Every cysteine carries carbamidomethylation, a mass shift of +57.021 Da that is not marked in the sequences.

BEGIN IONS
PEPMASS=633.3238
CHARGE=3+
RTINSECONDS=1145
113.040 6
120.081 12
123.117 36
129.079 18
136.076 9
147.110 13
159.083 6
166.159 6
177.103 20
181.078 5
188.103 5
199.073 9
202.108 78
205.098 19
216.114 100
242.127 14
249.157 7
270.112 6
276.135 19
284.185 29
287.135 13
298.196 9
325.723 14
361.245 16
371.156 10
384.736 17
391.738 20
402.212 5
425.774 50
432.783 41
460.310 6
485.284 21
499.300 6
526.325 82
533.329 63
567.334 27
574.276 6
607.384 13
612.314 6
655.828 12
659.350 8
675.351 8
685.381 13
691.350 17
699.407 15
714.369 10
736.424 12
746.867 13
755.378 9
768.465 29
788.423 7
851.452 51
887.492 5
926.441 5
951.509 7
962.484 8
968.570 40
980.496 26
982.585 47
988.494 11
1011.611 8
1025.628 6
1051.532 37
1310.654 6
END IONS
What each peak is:
y1: 147.110
y7: 951.509
y10++: 612.314
y11: 1310.654
y11++: 655.828
y12++: 691.350
y13++: 755.378
b2: 205.098
b3: 276.135
b7: 675.351
y12-CH4SO++: 659.350
y13-NH3++: 746.867
a2: 177.103
Imm-F: 120.081
Imm-Y: 136.076
Possible identities:
- GFALQASSGQYIRPM(+15.99)QK	fairly high
Modified residues: oxidation on M15 | Calculated mass: 1896.9516 Da | Precursor mass error: -1.1 ppm | Matched intensity: 14% | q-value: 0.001 | Source protein: Pappalysin-2 (PAPPA2, Q9BXP8) | Protein's organism: Homo sapiens | Residues whose order the peaks leave open: G1-F2, S8-Q10, Y11-Q16
Further peaks fit a co-eluting peptide: TNAENEFVTIK, charge 2, m/z 633.32; its peaks: b3 287.135, y3 361.245, y4 460.310, y5 607.384, y6 736.424

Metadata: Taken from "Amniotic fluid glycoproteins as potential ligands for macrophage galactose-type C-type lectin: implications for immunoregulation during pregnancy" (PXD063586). Sample: Homo sapiens. Conditions of this sample: material: amniotic fluid. Proteolytic enzyme: trypsin. Instrument | Orbitrap Exploris 480.